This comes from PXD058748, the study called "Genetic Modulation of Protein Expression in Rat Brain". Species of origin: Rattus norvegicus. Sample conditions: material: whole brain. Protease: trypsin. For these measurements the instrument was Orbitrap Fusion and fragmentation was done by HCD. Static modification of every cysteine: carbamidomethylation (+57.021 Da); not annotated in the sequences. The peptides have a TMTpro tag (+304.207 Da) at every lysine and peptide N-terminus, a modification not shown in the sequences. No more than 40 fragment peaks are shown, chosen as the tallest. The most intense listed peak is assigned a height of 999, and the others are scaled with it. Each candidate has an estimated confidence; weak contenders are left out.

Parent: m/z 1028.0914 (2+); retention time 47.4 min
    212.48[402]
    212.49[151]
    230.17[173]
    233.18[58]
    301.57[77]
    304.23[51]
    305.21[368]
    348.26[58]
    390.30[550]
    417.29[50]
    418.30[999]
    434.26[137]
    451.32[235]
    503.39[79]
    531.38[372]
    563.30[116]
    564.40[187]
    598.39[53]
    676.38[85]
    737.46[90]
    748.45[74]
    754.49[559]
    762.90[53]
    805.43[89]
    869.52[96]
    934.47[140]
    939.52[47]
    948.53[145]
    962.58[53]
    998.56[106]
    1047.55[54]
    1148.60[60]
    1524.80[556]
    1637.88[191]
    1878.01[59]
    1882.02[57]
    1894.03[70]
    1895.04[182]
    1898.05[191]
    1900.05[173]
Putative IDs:
  IIPATQEEDRFK [near certain]
Mods: only the fixed ones
Calculated monoisotopic mass: 2054.1657 Da
Matched intensity: 59%
Bond coverage: 7 of 11
Organism: Rattus norvegicus
Ions assigned:
| m/z | ion |
|---|---|
| 418.30 | b1 |
| 754.49 | y3 |
| 1524.80 | y10 |
| 390.30 | a1 |
| 531.38 | b2 |
| 305.21 | whole tag |
| 451.32 | y1 |
| 1637.88 | y11 |
| 998.56 | y5 |
| 869.52 | y4 |
| 737.46 | y3-NH3 |
| 503.39 | a2 |
| 598.39 | y2 |
| 762.90 | y10++ |